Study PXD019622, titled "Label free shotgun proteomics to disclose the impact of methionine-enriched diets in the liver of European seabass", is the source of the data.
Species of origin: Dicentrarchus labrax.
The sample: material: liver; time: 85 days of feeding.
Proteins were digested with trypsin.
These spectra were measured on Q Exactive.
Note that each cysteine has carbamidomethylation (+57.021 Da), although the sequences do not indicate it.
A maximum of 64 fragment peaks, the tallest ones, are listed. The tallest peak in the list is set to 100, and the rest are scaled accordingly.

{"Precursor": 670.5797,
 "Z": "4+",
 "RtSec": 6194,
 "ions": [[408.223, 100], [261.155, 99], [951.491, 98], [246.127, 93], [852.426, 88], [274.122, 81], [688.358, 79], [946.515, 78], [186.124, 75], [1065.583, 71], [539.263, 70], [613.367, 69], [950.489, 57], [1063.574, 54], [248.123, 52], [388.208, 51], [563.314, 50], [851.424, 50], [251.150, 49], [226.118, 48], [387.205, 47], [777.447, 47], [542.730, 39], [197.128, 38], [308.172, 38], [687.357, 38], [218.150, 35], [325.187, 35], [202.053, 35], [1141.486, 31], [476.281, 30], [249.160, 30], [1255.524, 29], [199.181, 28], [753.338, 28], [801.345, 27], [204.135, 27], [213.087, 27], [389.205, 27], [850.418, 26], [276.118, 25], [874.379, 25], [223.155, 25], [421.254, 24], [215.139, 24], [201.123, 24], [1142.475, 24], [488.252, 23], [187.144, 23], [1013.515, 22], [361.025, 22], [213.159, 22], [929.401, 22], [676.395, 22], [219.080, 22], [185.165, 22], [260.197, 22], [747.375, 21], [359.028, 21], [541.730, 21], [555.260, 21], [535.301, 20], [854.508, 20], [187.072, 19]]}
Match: AM(ox)GKPVQYIAVHINPDQMMMFGGK (90%)
Theoretical neutral mass: 2678.2841 Da
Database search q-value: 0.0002
Organism: Dicentrarchus labrax
Residues the ladder does not order: A1-M2, G3-V11, H12-I13, P15-D16, G23-K24
What each peak is: 186.124 y(2)-H2O | 204.135 y(2) | 219.080 b(2) | 261.155 y(3) | 408.223 y(4) | 539.263 y(5) | 753.338 y(13) 2+ | 801.345 y(7) | 929.401 y(8) | 1141.486 y(10) | 1255.524 y(11)